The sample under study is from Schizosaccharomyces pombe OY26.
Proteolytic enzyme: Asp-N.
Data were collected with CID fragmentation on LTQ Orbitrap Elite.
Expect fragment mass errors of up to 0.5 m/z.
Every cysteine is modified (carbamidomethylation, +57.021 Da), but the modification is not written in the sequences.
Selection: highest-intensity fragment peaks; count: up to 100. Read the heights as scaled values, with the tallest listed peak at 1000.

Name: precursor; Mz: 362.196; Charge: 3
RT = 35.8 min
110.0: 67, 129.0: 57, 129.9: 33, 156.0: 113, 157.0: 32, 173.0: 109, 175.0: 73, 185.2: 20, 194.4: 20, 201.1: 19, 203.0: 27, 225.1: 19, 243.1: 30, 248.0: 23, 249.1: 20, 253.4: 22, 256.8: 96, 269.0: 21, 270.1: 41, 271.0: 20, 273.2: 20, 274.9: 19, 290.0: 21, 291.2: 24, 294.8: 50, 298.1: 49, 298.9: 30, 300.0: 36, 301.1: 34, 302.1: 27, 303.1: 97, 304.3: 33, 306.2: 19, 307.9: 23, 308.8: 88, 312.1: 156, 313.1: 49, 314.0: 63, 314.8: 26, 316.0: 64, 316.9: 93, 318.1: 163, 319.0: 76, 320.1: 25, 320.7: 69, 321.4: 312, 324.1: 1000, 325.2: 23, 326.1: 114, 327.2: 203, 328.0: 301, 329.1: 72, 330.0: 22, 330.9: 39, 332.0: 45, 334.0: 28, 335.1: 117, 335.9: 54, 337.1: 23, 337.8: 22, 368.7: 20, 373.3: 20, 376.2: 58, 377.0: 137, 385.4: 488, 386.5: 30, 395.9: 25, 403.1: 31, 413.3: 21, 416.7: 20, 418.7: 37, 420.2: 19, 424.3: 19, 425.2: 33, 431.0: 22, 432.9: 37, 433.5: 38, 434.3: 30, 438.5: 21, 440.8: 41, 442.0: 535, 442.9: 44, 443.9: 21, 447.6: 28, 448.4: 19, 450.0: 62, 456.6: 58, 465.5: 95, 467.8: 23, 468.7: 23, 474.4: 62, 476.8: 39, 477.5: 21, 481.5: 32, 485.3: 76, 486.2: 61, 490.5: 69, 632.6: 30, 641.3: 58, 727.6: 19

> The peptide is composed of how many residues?
Length: 9 residues.

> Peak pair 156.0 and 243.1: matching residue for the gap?
Between the peaks lies a gap of 87.1, matching serine (S), for which the residue mass is 87.0.

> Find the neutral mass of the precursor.
Applying (m/z − 1.00728) × 3 yields 1083.566 Da.

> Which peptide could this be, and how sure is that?
1) DSLKERISH 0.99

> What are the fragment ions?
110.0,H immonium
156.0,y1
203.0,b2
243.1,y2
256.8,y4^2
312.1,y5-H2O^2
318.1,y8-H2O^3
321.4,y5^2
324.1,y8^3
385.4,y6^2
442.0,y7^2
465.5,b8^2
641.3,y5